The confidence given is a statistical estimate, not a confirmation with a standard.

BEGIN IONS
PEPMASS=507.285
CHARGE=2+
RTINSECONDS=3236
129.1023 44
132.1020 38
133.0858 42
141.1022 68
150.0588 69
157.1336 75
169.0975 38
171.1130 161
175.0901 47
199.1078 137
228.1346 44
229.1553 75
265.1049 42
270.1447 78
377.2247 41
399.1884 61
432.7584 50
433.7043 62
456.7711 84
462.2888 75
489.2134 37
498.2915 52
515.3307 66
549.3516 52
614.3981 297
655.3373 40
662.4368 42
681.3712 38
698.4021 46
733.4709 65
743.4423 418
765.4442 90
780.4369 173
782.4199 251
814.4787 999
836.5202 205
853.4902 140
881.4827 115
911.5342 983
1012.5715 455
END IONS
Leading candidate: MAIHKALVM
Reliability: 90%
Elemental formula: C45H80N12O10S2; Share of listed intensity explained: 6%; Cleavages seen: 3 of 8; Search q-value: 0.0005; Protein's organism: Homo sapiens; Neutral mass: 1012.555 Da; Order taken from the database: M1-I3, H4-L7
Matched peaks:
y1 150.0588
y6 698.4021
b7 765.4442
b8++ 432.7584
y6-NH3 681.3712
a2 175.0901
Probable second peptide in the scan: TPAEVRQVL, charge 2, m/z 506.79; its peaks: y1 132.1020, b2 199.1078, b3 270.1447, b4 399.1884, y4 515.3307, y5 614.3981, y6 743.4423, b7 782.4199, y7 814.4787, b8 881.4827, y8 911.5342

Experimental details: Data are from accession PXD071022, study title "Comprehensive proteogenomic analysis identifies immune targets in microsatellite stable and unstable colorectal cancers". Species sampled: Homo sapiens. Conditions of this sample: material: primary tumor tissue (rectum); clinical group: rectum adenocarcinoma; extract: HLA class I peptides (W6/32 immunoprecipitation). Peptides analyzed as is, no protease digest. The data come from Orbitrap Ascend.